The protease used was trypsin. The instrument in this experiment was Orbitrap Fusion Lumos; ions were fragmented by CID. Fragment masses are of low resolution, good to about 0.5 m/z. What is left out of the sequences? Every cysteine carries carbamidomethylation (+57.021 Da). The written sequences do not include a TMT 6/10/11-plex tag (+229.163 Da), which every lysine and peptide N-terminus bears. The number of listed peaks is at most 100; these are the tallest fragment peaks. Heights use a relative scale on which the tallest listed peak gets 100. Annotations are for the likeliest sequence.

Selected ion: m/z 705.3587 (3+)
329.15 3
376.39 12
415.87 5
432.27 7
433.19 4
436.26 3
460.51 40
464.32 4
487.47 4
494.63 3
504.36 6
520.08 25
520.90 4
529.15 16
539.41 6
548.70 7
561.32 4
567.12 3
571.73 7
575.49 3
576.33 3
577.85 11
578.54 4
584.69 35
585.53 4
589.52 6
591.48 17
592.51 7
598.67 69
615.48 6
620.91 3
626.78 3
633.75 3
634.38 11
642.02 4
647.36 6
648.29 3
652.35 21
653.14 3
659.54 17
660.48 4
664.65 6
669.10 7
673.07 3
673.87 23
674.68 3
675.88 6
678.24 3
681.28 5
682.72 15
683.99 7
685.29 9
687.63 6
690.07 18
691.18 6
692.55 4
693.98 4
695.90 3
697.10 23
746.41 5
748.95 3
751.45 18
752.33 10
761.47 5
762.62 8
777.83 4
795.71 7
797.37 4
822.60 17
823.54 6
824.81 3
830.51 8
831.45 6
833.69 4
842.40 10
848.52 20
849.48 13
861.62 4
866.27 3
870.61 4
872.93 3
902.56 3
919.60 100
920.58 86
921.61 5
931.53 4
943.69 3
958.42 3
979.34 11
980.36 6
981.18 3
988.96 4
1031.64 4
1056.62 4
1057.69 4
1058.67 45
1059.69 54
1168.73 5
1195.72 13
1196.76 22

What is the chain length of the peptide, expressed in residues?
It has 15 residues.

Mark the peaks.
y6	919.60
b9^2	598.67
b8	1058.67
y6^2	460.51
y7-H2O^2	520.08
b6	848.52
y4	751.45
y5	822.60
y3	591.48
y7^2	529.15
b11^2	682.72
b9	1195.72
b6 isotope	849.48
y1	376.39
y4 isotope	752.33
y13^2	842.40
b12^2	762.62
b6-H2O	830.51
b2	432.27
y3 isotope	592.51
y2	504.36
y5 isotope	823.54
b5	761.47
b3	561.32
y7	1056.62

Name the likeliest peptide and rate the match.
SDEEASPLHPACSQK (prob. 99%)